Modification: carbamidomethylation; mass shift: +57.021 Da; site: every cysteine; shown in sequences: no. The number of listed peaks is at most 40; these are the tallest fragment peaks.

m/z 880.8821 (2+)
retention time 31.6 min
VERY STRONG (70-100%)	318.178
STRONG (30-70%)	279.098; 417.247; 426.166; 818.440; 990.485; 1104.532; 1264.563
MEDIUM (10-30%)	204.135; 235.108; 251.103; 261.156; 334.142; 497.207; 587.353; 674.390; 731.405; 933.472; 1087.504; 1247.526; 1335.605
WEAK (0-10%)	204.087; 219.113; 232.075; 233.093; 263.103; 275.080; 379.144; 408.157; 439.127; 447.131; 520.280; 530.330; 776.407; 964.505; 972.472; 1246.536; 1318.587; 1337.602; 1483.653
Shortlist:
1) YDFACNGDSGSGLVGGGK, probability 99%
Matched intensity: 92%; Bond coverage: 15 of 17; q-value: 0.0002; Measured neutral mass: 1759.750 Da
Marked peaks:
m/z 204.135: y2+
m/z 219.113: int(FA)
m/z 232.075: int(AC)
m/z 235.108: int(DF-CO)
m/z 251.103: a2+
m/z 261.156: y3+
m/z 263.103: int(DF)
m/z 275.080: int(CN)
m/z 279.098: b2+
m/z 318.178: y4+
m/z 334.142: int(DFA)
m/z 379.144: int(FAC)
m/z 408.157: b3-H2O+
m/z 417.247: y5+
m/z 426.166: b3+
m/z 447.131: int(CNGD)
m/z 497.207: b4+
m/z 530.330: y6+
m/z 587.353: y7+
m/z 674.390: y8+
m/z 731.405: y9+
m/z 818.440: y10+
m/z 933.472: y11+
m/z 972.472: y12-H2O+
m/z 990.485: y12+
m/z 1087.504: y13-NH3+
m/z 1104.532: y13+
m/z 1247.526: y14-NH3+
m/z 1264.563: y14+
m/z 1335.605: y15+

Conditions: Sample organism: Galleria mellonella. The enzyme used for digestion was trypsin. The mass spectrometer used for acquisition was Q Exactive HF.